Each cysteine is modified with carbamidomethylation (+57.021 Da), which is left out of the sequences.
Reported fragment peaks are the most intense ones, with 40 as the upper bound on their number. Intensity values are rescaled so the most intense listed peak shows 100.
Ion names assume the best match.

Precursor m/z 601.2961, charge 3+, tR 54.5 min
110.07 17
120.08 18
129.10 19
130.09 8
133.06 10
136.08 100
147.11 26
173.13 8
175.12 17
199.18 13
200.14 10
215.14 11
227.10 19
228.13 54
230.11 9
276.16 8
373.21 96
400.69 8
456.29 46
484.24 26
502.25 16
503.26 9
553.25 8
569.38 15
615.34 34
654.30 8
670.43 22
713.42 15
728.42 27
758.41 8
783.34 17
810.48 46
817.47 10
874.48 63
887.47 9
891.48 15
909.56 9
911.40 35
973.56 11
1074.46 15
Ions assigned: 147.11 [y1] | 276.16 [y2] | 373.21 [y3] | 502.25 [y4] | 615.34 [y5] | 728.42 [y6] | 891.48 [y7] | 553.25 [b5] | 654.30 [b6] | 783.34 [b7] | 911.40 [b8] | 1074.46 [b9] | 129.10 [y1-H2O] | 130.09 [y1-NH3] | 484.24 [y4-H2O] | 227.10 [internal EP] | 110.07 [H immonium] | 136.08 [Y immonium]
Rank 1: TGWHATEQYLIEPEK
Confidence: 99%
Lower-ranked matches: none in contention
Modified residues: none; Error: -1.0 ppm; Matched intensity: 54%; Cleavages seen: 10 of 14; Protein's organism: Homo sapiens

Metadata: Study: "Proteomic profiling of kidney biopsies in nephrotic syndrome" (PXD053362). Sample species: Homo sapiens. Kidney biopsies from children and adults with idiopathic nephrotic syndrome, classified as minimal change disease or focal segmental glomerulosclerosis across three age groups, were laser-microdissected into glomeruli and tubulointerstitium and analysed by label-free proteomics. The aim was to find proteomic patterns related to histological pattern and age. Conditions of this sample: material: laser-microdissected kidney biopsy tissue (FFPE); clinical group: idiopathic nephrotic syndrome. Peptides were generated by digestion with trypsin. Fragmentation by HCD; spectra measured on Orbitrap Exploris 480.